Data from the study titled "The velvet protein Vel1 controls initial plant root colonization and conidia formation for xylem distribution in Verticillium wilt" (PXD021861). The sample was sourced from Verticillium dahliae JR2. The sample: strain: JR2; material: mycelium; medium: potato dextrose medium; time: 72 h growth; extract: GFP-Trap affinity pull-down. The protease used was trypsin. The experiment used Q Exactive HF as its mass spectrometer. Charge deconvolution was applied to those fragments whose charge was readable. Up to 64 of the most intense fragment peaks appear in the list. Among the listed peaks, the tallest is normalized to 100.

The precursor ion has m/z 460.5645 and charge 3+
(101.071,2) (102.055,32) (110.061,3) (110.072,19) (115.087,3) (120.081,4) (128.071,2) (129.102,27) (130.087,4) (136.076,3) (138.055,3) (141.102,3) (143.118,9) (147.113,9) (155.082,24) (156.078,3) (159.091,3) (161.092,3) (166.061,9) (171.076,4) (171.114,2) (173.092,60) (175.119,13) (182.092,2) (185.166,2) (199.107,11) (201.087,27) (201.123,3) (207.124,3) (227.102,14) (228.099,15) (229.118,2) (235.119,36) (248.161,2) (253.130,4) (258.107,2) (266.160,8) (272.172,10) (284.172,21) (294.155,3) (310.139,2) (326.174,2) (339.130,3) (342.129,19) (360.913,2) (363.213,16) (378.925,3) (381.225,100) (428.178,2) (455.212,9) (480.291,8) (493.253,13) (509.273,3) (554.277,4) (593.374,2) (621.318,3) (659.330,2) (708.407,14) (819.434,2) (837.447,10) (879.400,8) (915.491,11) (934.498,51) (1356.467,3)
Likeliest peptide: AEGSTPEDLVPHK (prob. 99%)
Mods: none; Molecular formula: C59H94N16O22; Calculated monoisotopic mass: 1378.6729 Da; Matched intensity: 74%; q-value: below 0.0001; Precursor neutral mass: 1378.672 Da
Interpreted peaks:
381.23: y3
173.09: a2
934.50: y8
235.12: int(PH)
102.06: imm. E
201.09: b2
129.10: y1-H2O
284.17: y2
110.07: imm. H
342.13: int(PED)
363.21: y3-H2O
227.10: int(PE)
708.41: y6
199.11: int(TP)
837.45: y7
455.21: int(PEDL)
147.11: y1
266.16: y2-H2O
480.29: y4
130.09: y1-NH3
509.27: y9-H2O^2
207.12: int(PH-CO)
201.12: int(DL-CO)
428.18: b5-H2O
593.37: y5
819.43: y7-H2O
258.11: b3
229.12: int(DL)
171.11: int(TP-CO)